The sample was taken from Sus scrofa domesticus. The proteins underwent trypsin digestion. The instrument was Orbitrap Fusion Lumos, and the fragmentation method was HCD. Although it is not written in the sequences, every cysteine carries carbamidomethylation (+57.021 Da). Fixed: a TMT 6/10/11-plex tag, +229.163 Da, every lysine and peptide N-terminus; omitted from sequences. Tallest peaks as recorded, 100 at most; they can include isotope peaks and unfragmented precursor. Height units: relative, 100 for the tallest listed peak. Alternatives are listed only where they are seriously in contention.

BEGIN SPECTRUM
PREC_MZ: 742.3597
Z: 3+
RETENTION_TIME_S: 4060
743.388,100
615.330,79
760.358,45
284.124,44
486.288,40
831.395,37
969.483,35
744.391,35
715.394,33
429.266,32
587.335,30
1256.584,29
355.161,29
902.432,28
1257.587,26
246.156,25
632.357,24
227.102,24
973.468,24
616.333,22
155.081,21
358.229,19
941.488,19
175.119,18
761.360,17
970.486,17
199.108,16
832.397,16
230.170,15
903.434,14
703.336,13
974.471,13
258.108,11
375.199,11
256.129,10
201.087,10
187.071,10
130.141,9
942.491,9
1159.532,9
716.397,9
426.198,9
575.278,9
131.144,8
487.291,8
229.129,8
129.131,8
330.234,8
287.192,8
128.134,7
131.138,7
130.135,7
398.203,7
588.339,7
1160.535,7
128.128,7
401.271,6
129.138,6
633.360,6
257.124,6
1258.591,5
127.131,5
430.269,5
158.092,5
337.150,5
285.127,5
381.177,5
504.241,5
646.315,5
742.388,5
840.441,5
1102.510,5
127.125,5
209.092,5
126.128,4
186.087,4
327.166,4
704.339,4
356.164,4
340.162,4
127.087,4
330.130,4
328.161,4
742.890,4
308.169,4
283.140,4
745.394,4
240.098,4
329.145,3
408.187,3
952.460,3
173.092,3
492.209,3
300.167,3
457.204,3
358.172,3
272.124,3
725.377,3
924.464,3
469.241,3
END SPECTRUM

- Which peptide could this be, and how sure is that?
  1. GAAGEQPEPGEAAAGGAAEEAR: confident, 99%

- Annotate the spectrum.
  - reporter ion, 126.128
- int PG-CO, 127.087
- reporter ion, 127.125
- reporter ion, 127.131
- reporter ion, 128.128
- reporter ion, 128.134
- reporter ion, 129.131
- reporter ion, 129.138
- reporter ion, 130.135
- reporter ion, 130.141
- reporter ion, 131.138
- reporter ion, 131.144
- int PG, 155.081
- y1-NH3, 158.092
- int EA-CO, 173.092
- y1, 175.119
- int AGG, 186.087
- int GE, 187.071
- int PE-CO, 199.108
- int EA, 201.087
- int PE-H2O, 209.092
- int PE, 227.102
- y2-NH3, 229.129
- tag ion, 230.170
- int EQ-H2O, 240.098
- y2, 246.156
- int AAGG, 257.124
- int EQ, 258.108
- int EAA, 272.124
- int EPG, 284.124
- int EPG M+1, 285.127
- b1, 287.192
- int AAGE, 329.145
- int AEE, 330.130
- a2, 330.234
- int EQP-H2O, 337.150
- int EQP, 355.161
- int EQP M+1, 356.164
- y3-NH3, 358.172
- b2, 358.229
- y3, 375.199
- int PEPG, 381.177
- a3, 401.271
- int PGEAA, 426.198
- b3, 429.266
- b3 M+1, 430.269
- b4, 486.288
- b4 M+1, 487.291
- y4, 504.241
- y5, 575.278
- a5, 587.335
- a5 M+1, 588.339
- b5, 615.330
- b5 M+1, 616.333
- y6, 646.315
- y7, 703.336
- y7 M+1, 704.339
- b6-H2O, 725.377
- y8, 760.358
- y8 M+1, 761.360
- y9, 831.395
- y9 M+1, 832.397
- b7, 840.441
- y10, 902.432
- y10 M+1, 903.434
- a8, 941.488
- a8 M+1, 942.491
- b8-NH3, 952.460
- b8, 969.483
- b8 M+1, 970.486
- y11, 973.468
- y11 M+1, 974.471
- y12, 1102.510
- y13, 1159.532
- y13 M+1, 1160.535
- y14, 1256.584
- y14 M+1, 1257.587
- y14 M+2, 1258.591